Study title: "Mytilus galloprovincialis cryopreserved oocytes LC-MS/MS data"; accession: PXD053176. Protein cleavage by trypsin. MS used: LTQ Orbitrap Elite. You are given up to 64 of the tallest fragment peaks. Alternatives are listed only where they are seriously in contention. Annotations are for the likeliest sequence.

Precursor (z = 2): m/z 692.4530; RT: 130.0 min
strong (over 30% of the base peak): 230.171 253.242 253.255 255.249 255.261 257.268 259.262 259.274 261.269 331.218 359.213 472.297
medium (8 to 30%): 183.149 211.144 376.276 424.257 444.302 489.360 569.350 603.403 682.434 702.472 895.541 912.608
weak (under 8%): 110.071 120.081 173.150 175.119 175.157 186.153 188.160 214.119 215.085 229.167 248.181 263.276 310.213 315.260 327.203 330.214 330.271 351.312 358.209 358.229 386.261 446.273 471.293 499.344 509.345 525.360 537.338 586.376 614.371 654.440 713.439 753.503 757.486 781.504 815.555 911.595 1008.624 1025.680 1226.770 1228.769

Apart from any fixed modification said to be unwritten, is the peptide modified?
Yes. To be listed: a TMT 6/10/11-plex tag on the N-terminus and a TMT 6/10/11-plex tag on K8.

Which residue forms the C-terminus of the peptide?
Lysine, K.

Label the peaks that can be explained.
- y1, 376.276
- y2, 489.360
- y3, 603.403
- y4, 702.472
- y5, 815.555
- y6, 912.608
- b1, 359.213
- b2, 472.297
- b3, 569.350
- b4, 682.434
- b5, 781.504
- b6, 895.541
- b7, 1008.624
- y3-17, 586.376
- a1, 331.218
- a2, 444.302
- a4, 654.440
- a5, 753.503
- int. PIV, 310.213
- int. IVN, 327.203
- int. PIVN, 424.257
- int. PIVNI, 537.338
- cleaved tag, 230.171

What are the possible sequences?
- [TMT6plex]-EIPIVNIK[TMT6plex] (99%)

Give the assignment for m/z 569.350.
m/z 569.350: b3, the first 3 residues (EIP), charge 1+.